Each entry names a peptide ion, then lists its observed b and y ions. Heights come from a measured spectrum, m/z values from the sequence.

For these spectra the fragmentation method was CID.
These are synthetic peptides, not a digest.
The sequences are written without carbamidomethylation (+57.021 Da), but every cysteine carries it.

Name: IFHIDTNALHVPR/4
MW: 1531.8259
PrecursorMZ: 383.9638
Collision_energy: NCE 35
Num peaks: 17
254.653 4 y4²⁺
272.172 4 y2
313.668 3 b5²⁺
346.714 2 y6²⁺
371.240 4 y3
388.205 2 b10³⁺
398.219 4 b3
403.735 2 y7²⁺
421.214 1 b7²⁺
424.898 9 y11³⁺
454.259 3 y8²⁺
473.921 100 y12³⁺
508.299 5 y4
511.773 10 y9²⁺
513.274 2 b9²⁺
568.315 9 y10²⁺
581.804 1 b10²⁺

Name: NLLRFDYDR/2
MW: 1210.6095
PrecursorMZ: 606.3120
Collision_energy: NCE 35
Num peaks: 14
175.119 11 y1
228.134 3 b2
341.218 3 b3
436.206 3 y6²⁺
453.209 82 y3
492.749 5 y7²⁺
497.319 6 b4
549.291 5 y8²⁺
568.236 5 y4
644.388 2 b5
715.305 14 y5
759.415 100 b6
922.478 4 b7
1037.505 71 b8

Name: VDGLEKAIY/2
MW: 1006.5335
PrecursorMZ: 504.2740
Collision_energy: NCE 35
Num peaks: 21
182.081 57 y1
215.103 21 b2
272.124 5 b3
295.165 18 y2
312.174 2 y5²⁺
321.676 1 b6²⁺
357.195 15 b7²⁺
366.202 3 y3
368.716 3 y6²⁺
385.208 10 b4
397.226 9 y7²⁺
413.737 31 b8²⁺
454.740 5 y8²⁺
514.251 2 b5
623.340 25 y5
642.346 2 b6
713.383 25 b7
736.424 3 y6
793.445 33 y7
826.467 100 b8
908.472 6 y8